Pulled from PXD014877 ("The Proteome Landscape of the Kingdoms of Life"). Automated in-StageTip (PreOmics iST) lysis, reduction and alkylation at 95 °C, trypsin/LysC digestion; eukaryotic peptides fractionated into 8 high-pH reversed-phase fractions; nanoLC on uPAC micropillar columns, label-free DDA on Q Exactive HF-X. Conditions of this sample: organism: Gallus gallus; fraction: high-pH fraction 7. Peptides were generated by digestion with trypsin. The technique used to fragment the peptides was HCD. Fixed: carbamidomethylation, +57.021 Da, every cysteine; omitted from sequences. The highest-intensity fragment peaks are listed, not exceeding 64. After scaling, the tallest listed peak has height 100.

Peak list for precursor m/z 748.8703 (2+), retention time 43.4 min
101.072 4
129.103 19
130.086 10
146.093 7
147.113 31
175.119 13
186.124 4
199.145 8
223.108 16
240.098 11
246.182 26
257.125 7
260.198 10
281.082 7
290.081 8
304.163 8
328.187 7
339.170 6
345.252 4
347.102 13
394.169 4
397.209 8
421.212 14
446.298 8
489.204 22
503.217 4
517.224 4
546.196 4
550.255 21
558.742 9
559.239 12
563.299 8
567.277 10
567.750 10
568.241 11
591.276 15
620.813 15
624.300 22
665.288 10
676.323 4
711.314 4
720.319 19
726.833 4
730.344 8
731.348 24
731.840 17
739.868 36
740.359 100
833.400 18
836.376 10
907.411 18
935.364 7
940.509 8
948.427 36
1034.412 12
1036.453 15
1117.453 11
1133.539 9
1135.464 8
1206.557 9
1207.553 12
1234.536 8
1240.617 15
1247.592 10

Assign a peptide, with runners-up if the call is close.
QQDGQHEEVTVVK
Confidence: 99%

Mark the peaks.
101.072 a1, 129.103 y1-H2O, 130.086 y1-NH3, 147.113 y1, 199.145 internal VV, 240.098 b2-NH3, 246.182 y2, 257.125 b2, 345.252 y3, 446.298 y4, 517.224 b9-H2O 2+, 563.299 y10 2+, 567.750 b10-H2O 2+, 568.241 b10-NH3 2+, 620.813 y11 2+, 676.323 y12-NH3 2+, 739.868 precursor-H2O 2+, 740.359 precursor-NH3 2+, 940.509 y8, 1034.412 b9-NH3, 1135.464 b10-NH3, 1234.536 b11-NH3, 1240.617 y11

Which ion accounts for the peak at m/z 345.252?
m/z 345.252, ion y3, the last 3 residues (VVK), charge 1+.

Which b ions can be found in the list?
b2.